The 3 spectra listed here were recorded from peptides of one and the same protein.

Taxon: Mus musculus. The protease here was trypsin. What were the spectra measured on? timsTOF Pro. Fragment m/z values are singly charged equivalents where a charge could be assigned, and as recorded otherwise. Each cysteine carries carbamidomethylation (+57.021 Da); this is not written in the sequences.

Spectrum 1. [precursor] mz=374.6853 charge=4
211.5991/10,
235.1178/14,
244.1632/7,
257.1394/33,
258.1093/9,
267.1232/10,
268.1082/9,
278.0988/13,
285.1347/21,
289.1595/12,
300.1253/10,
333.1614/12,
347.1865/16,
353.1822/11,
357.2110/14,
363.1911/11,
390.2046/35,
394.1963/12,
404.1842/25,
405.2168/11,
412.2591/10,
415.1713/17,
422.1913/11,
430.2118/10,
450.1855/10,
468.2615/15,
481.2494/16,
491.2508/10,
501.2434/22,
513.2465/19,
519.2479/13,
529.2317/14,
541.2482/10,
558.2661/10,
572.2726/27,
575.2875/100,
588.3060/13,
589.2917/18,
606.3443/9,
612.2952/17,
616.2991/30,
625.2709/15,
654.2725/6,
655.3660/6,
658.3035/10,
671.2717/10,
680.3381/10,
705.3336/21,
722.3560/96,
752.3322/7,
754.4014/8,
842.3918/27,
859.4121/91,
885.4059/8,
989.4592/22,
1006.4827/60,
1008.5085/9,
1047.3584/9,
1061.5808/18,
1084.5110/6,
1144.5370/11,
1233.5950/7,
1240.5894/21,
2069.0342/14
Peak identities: 235.12 int PH | 257.14 int HF-CO | 285.13 int HF | 289.16 y2 | 353.18 b4 | 390.20 y3 | 422.19 int HFH | 430.21 y7(2+) | 501.24 y4-NH3 | 519.25 int PHFH | 558.27 y5-NH3 | 572.27 y9(2+) | 575.29 y5 | 616.30 int PPHFH | 705.33 y6-NH3 | 722.36 y6 | 842.39 y7-NH3 | 859.41 y7 | 989.46 y8-NH3 | 1006.48 y8 | 1240.59 y10
Peptide matches: {"SAPPHFHFGQTNR": "99%"}

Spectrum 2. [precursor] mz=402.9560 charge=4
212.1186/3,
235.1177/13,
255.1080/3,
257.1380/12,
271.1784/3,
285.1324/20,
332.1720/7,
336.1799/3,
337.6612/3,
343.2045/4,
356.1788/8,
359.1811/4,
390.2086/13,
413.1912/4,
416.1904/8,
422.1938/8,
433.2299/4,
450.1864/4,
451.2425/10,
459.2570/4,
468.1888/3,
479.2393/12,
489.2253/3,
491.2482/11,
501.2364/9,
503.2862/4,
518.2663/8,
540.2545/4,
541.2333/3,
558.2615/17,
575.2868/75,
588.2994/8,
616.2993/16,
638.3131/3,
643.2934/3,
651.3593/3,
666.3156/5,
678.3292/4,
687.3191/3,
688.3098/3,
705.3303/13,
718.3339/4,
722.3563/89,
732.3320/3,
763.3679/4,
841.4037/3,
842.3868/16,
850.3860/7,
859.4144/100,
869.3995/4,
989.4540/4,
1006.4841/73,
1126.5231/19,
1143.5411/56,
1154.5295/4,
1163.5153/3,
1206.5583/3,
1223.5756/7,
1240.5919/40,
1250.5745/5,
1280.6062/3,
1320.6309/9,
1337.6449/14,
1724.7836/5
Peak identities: 235.12 int PH | 257.14 int HF-CO | 285.13 int HF | 332.17 int PPH | 390.21 y3 | 422.19 int HFH | 479.24 int PPHF | 489.23 int FHFG | 501.24 y4-NH3 | 518.27 y4 | 558.26 y5-NH3 | 575.29 y5 | 616.30 int PPHFH | 666.32 int PHFHF | 705.33 y6-NH3 | 722.36 y6 | 763.37 int PPHFHF | 841.40 y7-H2O | 842.39 y7-NH3 | 859.41 y7 | 989.45 y8-NH3 | 1006.48 y8 | 1126.52 y9-NH3 | 1143.54 y9 | 1223.58 y10-NH3 | 1240.59 y10 | 1337.64 y11
Peptide matches: {"LSAPPHFHFGQTNR": "99%"}

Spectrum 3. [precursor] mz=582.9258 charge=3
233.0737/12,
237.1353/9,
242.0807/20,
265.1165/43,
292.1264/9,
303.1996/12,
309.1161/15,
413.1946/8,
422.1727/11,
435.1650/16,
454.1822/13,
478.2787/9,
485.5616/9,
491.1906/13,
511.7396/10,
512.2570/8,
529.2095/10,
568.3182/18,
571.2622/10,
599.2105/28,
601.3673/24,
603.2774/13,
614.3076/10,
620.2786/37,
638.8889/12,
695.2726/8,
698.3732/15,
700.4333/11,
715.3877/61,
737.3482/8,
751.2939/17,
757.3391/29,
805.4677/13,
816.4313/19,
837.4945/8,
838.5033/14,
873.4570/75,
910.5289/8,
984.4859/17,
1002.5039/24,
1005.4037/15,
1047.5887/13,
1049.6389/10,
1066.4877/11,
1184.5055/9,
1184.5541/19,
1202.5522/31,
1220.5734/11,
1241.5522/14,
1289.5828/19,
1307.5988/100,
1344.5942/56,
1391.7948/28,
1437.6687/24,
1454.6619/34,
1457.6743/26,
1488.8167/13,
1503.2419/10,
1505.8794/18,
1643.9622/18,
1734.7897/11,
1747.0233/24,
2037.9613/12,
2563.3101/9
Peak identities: 237.14 int HV | 265.12 a2 | 303.20 y3 | 413.19 int FQH | 422.17 b3-H2O | 485.56 y12(3+) | 512.26 int FQHV | 568.32 y5 | 698.37 y6-NH3 | 715.39 y6 | 816.43 y7 | 873.46 y8 | 984.49 y9-H2O | 1002.50 y9 | 1202.55 y10-H2O | 1220.57 y10 | 1289.58 y11-H2O | 1307.60 y11 | 1437.67 y12-NH3 | 1454.66 y12
Peptide matches: {"EYFSW(diox)EGTFQHVGK": "90%"}

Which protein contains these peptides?
Elongation factor 1-gamma (Eef1g, Q9D8N0).

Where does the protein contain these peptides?
LSAPPHFHFGQTNR (32-45), SAPPHFHFGQTNR (33-45), EYFSWEGTFQHVGK (415-428).

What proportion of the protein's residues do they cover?
Sequence coverage: 28/437 residues, 6%.